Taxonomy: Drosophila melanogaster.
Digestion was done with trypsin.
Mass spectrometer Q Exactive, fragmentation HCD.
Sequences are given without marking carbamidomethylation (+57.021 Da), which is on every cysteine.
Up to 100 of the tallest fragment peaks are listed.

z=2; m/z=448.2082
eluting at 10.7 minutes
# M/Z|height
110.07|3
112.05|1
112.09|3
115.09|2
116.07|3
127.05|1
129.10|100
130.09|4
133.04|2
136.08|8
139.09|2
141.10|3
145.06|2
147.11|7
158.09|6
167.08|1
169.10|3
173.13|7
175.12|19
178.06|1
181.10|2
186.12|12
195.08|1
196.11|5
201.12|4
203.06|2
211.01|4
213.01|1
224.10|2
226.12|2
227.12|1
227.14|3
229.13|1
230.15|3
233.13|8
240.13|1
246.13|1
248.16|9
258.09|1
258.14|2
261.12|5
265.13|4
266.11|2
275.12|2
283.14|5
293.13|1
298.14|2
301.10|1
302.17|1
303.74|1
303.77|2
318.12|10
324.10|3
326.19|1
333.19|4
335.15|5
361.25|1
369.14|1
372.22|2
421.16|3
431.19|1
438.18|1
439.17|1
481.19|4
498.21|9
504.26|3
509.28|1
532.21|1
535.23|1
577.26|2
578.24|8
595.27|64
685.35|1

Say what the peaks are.
175.12,y1
335.15,y2
498.21,y3
595.27,y4
298.14,y4²⁺
158.09,y1-NH3
318.12,y2-NH3
481.19,y3-NH3
577.26,y4-H2O
578.24,y4-NH3
283.14,b3-H2O
145.06,a2
421.16,int PYC
112.09,R-NH3 immonium
133.04,C(cam) immonium
136.08,Y immonium

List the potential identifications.
DGKPYCR (probable, 95%)

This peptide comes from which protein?
Paxillin (Pax, Q9BPQ9), residues 449 to 455; number of other genes with the same peptide: 1.

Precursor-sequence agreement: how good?
The calculated m/z equals 448.2082; accordingly, the error equals +0.1 ppm.